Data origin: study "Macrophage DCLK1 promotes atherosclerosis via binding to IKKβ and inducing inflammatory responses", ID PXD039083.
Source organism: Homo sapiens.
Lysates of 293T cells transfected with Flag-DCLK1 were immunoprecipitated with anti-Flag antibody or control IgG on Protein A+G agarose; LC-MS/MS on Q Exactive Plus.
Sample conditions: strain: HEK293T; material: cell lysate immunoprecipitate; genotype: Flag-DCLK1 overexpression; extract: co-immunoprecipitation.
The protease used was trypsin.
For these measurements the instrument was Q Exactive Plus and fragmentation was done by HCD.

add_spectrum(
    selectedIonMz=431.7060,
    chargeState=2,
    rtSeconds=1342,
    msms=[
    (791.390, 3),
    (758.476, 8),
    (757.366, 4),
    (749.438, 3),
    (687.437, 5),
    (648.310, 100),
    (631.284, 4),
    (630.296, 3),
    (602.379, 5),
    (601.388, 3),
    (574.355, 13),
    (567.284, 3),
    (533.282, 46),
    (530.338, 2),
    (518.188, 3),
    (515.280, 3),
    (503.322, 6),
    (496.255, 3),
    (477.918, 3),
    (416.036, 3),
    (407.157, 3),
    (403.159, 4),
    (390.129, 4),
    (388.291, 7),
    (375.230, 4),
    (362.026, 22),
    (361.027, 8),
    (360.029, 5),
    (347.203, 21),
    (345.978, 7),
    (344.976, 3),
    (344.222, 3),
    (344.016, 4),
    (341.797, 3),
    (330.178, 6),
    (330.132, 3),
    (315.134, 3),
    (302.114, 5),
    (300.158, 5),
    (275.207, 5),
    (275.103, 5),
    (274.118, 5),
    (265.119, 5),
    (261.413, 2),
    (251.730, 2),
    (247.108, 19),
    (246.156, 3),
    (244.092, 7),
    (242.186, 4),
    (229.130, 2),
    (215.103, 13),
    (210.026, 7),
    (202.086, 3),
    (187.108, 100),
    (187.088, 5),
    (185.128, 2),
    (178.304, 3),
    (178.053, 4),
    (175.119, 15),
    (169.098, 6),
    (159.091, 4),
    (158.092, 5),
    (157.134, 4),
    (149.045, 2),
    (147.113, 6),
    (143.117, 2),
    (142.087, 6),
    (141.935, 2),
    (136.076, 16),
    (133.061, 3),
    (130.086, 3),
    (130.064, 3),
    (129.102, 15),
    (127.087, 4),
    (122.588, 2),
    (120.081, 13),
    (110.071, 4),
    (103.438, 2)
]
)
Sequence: DVDWTAR 0.99
Modified residues: none
Calculated monoisotopic mass: 861.3981 Da
Precursor mass error: -0.7 ppm
Share of listed intensity explained: 51%
Cleavages seen: 5 of 6
From protein: Programmed cell death protein 2-like (PDCD2L, Q9BRP1)
Taxon: Homo sapiens
Measured neutral mass: 861.397 Da
Order not shown by the fragments: D1-V2
Marked peaks: y1 at 175.119, y2 at 246.156, y3 at 347.203, y4 at 533.282, y5 at 648.310, b2 at 215.103, b3 at 330.132, y1-NH3 at 158.092, y2-NH3 at 229.130, y3-NH3 at 330.178, y5-H2O at 630.296, y5-NH3 at 631.284, a2 at 187.108, DW-CO internal at 274.118, DW internal at 302.114, DWT internal at 403.159, imm. W at 159.091